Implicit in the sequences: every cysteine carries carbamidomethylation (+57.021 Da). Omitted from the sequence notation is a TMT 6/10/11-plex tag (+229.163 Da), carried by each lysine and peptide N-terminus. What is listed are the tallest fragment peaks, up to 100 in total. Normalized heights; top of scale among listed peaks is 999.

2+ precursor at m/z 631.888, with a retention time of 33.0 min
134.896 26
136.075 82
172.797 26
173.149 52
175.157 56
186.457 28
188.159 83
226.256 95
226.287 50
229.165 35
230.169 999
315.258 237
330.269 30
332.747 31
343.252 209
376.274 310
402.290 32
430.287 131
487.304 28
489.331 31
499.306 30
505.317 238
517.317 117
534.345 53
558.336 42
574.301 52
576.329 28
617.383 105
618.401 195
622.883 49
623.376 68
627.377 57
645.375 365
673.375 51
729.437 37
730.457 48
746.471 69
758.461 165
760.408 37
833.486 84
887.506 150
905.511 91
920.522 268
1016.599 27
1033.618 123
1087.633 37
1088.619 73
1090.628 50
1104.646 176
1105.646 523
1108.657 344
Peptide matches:
- LSSQIEK - 99%
Mods: only the fixed ones | Chemical formula: C50[13C]8H101N11[15N]2O17 | Explained intensity: 60% | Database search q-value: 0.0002
Annotation:
230.169: intact tag
315.258: a1
343.252: b1
376.274: y1
402.290: a2
430.287: b2
487.304: y2-H2O
499.306: b3-H2O
505.317: y2
517.317: b3
617.383: a4
618.401: y3
622.883: parent-H2O^2
623.376: parent-NH3^2
645.375: b4
729.437: y4-NH3
758.461: b5
833.486: y5
887.506: b6
920.522: y6

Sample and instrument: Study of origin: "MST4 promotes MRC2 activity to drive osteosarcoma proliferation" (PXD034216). organism=Homo sapiens. Sample details: strain: SaOS-2; material: osteosarcoma cells; tmt mix: MST4 overexpression and empty vector control, three replicates each. Peptides were produced with trypsin as the protease. MS instrument: Orbitrap Fusion | fragmentation: HCD.